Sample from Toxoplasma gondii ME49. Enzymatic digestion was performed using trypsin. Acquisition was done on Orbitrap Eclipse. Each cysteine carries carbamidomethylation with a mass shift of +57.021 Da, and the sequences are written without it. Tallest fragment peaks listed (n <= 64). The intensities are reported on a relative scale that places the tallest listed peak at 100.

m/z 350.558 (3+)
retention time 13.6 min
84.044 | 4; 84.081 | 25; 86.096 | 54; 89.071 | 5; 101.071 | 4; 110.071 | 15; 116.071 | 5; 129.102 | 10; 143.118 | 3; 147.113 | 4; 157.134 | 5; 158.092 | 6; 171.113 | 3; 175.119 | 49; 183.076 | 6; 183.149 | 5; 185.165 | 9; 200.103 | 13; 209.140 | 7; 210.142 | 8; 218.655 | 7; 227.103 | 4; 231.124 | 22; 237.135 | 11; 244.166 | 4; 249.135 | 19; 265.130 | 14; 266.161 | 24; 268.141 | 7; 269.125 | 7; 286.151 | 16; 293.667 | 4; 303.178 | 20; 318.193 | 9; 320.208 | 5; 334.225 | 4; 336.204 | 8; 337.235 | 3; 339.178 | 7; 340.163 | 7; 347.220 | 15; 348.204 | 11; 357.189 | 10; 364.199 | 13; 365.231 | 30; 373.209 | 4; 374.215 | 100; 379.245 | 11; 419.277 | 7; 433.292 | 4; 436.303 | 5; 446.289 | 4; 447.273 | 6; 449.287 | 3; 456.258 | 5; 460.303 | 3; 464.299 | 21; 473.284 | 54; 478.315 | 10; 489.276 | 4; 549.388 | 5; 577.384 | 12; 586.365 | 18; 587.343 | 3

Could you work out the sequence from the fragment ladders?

Precursor m/z 350.558 at 3+ works out to 1048.652 Da neutral mass.

y series from the C-terminal end, starting value H2O + H+ (19.018):
y1 175.119: +156.101 = R
y2 303.178: +128.059 = Q
y3 374.215: +71.037 = A
y4 473.284: +99.069 = V
y5 586.365: +113.081 = L/I
Step from the last y ion to MH+: 463.29 = a gap, left open

b series, N-terminal residue first, counted from a proton (1.007):
b2 266.161: +265.154 = perhaps H + K (order unknown)
b3 365.231: +99.070 = V
b4 464.299: +99.068 = V
b5 577.384: +113.085 = L/I

From these steps alone: [265.154 Da]VVLVAQR. I and L are not distinguished.

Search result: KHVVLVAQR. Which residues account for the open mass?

KH weighs 265.154, for the gap of 265.154.
Peptide mass: 1048.651 Da (calculated).

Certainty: high, 99%
Peak labels:
m/z 175.119: y1
m/z 303.178: y2
m/z 374.215: y3
m/z 473.284: y4
m/z 586.365: y5
m/z 266.161: b2
m/z 365.231: b3
m/z 464.299: b4
m/z 577.384: b5
m/z 158.092: y1-NH3
m/z 286.151: y2-NH3
m/z 357.189: y3-NH3
m/z 456.258: y4-NH3
m/z 249.135: b2-NH3
m/z 347.220: b3-H2O
m/z 348.204: b3-NH3
m/z 446.289: b4-H2O
m/z 447.273: b4-NH3
m/z 337.235: a3
m/z 436.303: a4
m/z 549.388: a5
m/z 143.118: internal-VA-CO
m/z 171.113: internal-VA
m/z 200.103: internal-AQ
m/z 209.140: internal-HV-CO
m/z 237.135: internal-HV
m/z 336.204: internal-HVV
m/z 449.287: internal-HVVL
m/z 84.044: immonium Q-NH3
m/z 84.081: immonium K-NH3
m/z 86.096: immonium L/I
m/z 101.071: immonium Q
m/z 110.071: immonium H